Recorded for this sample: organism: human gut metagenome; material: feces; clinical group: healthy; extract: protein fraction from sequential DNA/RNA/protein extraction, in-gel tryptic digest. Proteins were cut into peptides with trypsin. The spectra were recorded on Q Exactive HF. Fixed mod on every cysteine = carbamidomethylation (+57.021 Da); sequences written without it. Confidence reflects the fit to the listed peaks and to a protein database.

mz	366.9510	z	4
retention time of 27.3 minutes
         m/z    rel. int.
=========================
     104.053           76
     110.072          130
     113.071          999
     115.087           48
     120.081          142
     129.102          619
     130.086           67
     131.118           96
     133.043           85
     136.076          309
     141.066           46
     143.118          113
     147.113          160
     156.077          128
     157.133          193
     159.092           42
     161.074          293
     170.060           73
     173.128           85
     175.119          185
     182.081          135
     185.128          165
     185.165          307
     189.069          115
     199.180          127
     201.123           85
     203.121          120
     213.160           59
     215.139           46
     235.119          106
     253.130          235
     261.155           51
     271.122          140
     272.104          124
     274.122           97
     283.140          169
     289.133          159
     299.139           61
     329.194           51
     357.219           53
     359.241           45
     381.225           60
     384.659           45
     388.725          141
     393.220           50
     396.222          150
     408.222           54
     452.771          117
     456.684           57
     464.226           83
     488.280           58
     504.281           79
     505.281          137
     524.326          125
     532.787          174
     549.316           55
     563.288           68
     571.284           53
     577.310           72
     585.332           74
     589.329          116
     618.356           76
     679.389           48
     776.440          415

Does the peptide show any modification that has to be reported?
None to report.

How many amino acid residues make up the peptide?
13 residues long.

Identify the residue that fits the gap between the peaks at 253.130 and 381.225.
They sit 128.095 apart, and that matches lysine (K) (residue mass 128.095).

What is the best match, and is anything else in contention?
GMVLCKPGQIKPH, near certain, 99%

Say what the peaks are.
{"776.44": "y7+", "161.07": "a2+", "253.13": "y2+", "532.79": "y9++", "283.14": "internal-PGQ", "396.22": "internal-PGQI", "388.73": "y7++", "110.07": "imm. H", "156.08": "y1+", "452.77": "y8++", "589.33": "y10++", "189.07": "b2+", "235.12": "y2-H2O+", "133.04": "imm. C(cam)", "104.05": "imm. M", "381.23": "y3+", "393.22": "y10+++", "679.39": "y6+"}

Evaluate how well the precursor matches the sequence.
Theoretical m/z = 366.9508, thus error = +0.5 ppm.